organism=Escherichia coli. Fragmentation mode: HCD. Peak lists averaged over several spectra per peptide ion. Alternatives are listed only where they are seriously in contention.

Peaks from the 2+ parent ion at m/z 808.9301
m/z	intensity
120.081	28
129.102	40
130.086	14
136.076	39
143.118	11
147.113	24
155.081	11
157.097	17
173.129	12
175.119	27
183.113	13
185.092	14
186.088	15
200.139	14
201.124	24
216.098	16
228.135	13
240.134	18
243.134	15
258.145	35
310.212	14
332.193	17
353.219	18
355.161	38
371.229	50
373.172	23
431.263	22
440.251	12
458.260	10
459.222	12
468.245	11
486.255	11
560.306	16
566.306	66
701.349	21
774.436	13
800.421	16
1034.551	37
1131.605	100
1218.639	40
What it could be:
1. LN(deam)GISPPYTIEVGQK - 99%
Mods: deamidation on N2
Monoisotopic mass: 1615.8457 Da
Species: Escherichia coli
Order not shown by the fragments: L1-I4, P7-Y8, T9-I10, G13-Q14
Fragment ions:
147.113: y1
332.193: y3
431.263: y4
560.306: y5
774.436: y7
1034.551: y9
1131.605: y10
566.306: y10^2+
1218.639: y11
486.255: b5
129.102: y1-H2O
130.086: y1-NH3
468.245: b5-H2O
201.124: a2
258.145: a3
458.260: a5
800.421: precursor-NH3^2+
157.097: int. VG
185.092: int. SP
186.088: int. GQ
243.134: int. IE
373.172: int. N(deam)GIS
459.222: int. PPYT
701.349: int. PPYTIE
136.076: Imm-Y